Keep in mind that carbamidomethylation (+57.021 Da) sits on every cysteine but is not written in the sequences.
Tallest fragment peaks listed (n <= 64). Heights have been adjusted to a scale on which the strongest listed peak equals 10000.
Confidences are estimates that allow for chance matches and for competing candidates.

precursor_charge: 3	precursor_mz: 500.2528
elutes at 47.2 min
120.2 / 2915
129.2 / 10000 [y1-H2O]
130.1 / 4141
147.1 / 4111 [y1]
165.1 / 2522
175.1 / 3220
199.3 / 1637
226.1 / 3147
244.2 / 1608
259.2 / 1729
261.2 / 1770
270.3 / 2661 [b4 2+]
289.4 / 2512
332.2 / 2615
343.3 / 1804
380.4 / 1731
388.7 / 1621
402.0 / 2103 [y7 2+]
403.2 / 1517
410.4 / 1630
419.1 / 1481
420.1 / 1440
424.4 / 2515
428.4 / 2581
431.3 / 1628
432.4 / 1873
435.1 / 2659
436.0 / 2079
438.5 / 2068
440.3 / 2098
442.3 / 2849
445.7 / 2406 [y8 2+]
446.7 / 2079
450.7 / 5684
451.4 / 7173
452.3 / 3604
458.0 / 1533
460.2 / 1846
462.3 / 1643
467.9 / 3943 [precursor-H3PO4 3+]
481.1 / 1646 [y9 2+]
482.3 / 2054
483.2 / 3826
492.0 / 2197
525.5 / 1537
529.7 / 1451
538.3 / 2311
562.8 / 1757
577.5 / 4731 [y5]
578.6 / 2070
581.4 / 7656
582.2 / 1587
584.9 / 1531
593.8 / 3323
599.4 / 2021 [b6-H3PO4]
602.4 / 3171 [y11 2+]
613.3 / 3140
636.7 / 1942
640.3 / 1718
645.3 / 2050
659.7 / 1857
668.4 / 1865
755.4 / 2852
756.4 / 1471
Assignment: S[+79.9663]KQDASPKPYAVK
Assignment confidence: fair, 80%
Other candidates: SKQDAS[+79.9663]PKPYAVK (speculative, 20%)

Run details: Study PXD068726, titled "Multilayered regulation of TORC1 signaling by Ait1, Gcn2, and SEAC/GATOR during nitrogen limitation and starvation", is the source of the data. Origin (species): Saccharomyces cerevisiae. Enzyme: trypsin. Mass spectrometer: Orbitrap Fusion Lumos. Low-resolution MS/MS; allow 0.5 m/z on fragment masses.